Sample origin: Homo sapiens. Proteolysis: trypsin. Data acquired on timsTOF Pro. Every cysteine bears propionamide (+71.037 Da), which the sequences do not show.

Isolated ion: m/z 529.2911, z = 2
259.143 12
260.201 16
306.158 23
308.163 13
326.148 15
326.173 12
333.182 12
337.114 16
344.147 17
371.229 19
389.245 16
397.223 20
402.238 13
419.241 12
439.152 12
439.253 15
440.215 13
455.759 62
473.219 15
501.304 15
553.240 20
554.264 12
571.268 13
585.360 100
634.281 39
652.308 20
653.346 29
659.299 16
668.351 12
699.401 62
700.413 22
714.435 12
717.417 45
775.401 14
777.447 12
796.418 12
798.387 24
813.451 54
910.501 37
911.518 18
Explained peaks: {"260.201": "y2 +LK", "389.245": "y3 +E", "585.360": "y5 +PV", "699.401": "y6 +N", "813.451": "y7 +N", "910.501": "y8 +P", "455.759": "y8^2", "473.219": "b4", "798.387": "b7 +PVE", "371.229": "y3-H2O", "796.418": "y7-NH3", "553.240": "b5-NH3", "652.308": "b6-NH3", "308.163": "int. PVE-H2O", "326.148": "int. PNN", "326.173": "int. PVE", "440.215": "int. NPVE"}
Assignment: FPNNPVELK
ID confidence: very strong
Formula: C49H76N12O14
Calculated mass: 1056.5604 Da
Error: +6.9 ppm
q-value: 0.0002
Taxon: Homo sapiens
Measured neutral mass: 1056.568 Da
Termini: one end was not made by the enzyme